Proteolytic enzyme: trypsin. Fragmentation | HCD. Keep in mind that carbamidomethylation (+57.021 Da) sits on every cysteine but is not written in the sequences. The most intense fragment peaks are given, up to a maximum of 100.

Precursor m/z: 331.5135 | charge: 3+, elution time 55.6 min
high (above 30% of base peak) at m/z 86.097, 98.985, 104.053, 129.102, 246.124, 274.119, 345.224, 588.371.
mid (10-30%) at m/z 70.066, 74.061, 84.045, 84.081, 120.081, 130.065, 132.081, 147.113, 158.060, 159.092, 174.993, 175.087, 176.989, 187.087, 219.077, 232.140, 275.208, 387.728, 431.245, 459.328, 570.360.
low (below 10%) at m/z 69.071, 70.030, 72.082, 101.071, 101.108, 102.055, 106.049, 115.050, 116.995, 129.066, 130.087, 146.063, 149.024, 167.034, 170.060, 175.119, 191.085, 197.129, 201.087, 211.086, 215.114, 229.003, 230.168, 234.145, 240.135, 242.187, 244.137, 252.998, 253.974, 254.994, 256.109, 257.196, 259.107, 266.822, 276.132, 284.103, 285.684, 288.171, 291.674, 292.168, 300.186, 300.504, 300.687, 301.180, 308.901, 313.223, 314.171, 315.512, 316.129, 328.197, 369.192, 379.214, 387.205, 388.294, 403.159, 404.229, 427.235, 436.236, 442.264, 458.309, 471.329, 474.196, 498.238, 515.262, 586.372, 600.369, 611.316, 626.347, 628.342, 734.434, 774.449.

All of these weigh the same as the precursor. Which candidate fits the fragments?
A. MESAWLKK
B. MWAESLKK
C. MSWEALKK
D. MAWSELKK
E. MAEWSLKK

Choose C, MSWEALKK. Matched b and y ions stand at 5 for A, 5 for B, 11 for C, 5 for D and 5 for E.

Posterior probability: 99%
Ions assigned:
147.113  y1
74.061  y1^2
275.208  y2
388.294  y3
459.328  y4
230.168  y4^2
588.371  y5
774.449  y6
387.728  y6^2
431.245  y7^2
219.077  b2
129.102  y1-H2O
130.087  y1-NH3
257.196  y2-H2O
570.360  y5-H2O
285.684  y5-H2O^2
379.214  y6-NH3^2
191.085  a2
313.223  int(ALK)
314.171  int(EAL)
403.159  int(SWE)
442.264  int(EALK)
474.196  int(SWEA)
84.045  Imm-E-H2O
84.081  Imm-K-NH3
86.097  Imm-L/I
101.108  Imm-K
102.055  Imm-E
104.053  Imm-M
159.092  Imm-W